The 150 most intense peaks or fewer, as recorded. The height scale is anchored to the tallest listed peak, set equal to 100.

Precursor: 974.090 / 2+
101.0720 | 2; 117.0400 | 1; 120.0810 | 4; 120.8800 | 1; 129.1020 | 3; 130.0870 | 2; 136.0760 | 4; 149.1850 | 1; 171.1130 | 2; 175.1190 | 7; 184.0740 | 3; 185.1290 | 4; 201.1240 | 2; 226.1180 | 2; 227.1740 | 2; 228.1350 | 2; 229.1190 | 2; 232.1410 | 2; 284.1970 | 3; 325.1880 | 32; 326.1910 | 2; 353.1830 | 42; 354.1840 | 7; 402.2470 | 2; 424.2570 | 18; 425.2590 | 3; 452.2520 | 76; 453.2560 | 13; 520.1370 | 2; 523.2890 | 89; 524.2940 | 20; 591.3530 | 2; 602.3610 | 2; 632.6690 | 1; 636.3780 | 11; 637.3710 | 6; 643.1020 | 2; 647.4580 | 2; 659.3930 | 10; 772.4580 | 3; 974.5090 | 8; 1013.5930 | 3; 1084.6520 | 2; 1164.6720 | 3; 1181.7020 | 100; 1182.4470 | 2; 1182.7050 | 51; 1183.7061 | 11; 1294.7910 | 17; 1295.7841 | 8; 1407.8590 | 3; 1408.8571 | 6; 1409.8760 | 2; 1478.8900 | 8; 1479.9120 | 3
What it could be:
  QGAIVALLPAGALLGSLVAGR [0.99]
Molecular formula: C88H155N25O24
Calculated mass: 1946.1677 Da
Bond coverage: 12 of 20
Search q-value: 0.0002
Protein: Hexose transporter HXT13 (NCU01633, Q1K4S3)
Observed mass: 1946.165 Da
Order taken from the database: Q1-V5, G11-L13, S16-L17, V18-A19
Labelled peaks: 175.1190 is y1+, 232.1410 is y2+, 402.2470 is y4+, 602.3610 is y6+, 659.3930 is y7+, 772.4580 is y8+, 1013.5930 is y11+, 1084.6520 is y12+, 1181.7020 is y13+, 591.3530 is y13++, 1294.7910 is y14+, 1407.8590 is y15+, 1478.8900 is y16+, 1164.6720 is y13-NH3+, 353.1830 is b4-NH3+, 452.2520 is b5-NH3+, 523.2890 is b6-NH3+, 636.3780 is b7-NH3+, 101.0720 is a1+, 171.1130 is int(VA), 185.1290 is int(AI), 201.1240 is int(SL), 226.1180 is int(PAG), 227.1740 is int(LL), 228.1350 is int(VAG), 284.1970 is int(AIV), 354.1840 is b4-NH3+ iso1, 453.2560 is b5-NH3+ iso1, 524.2940 is b6-NH3+ iso1, 1182.7050 is y13+ iso1, 1183.7061 is y13+ iso2, 1295.7841 is y14+ iso1

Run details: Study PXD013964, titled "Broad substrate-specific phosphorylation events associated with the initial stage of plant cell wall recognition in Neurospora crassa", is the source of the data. Origin (species): Neurospora crassa. The sample: strain: FGSC 2489; genotype: wild type; medium: Vogel's salts, pre-grown on 2% sucrose; treatment: D-xylose; dose: 2 mM; time: 2 minute. Proteins were digested with trypsin. Mass spectrometer used: Q Exactive.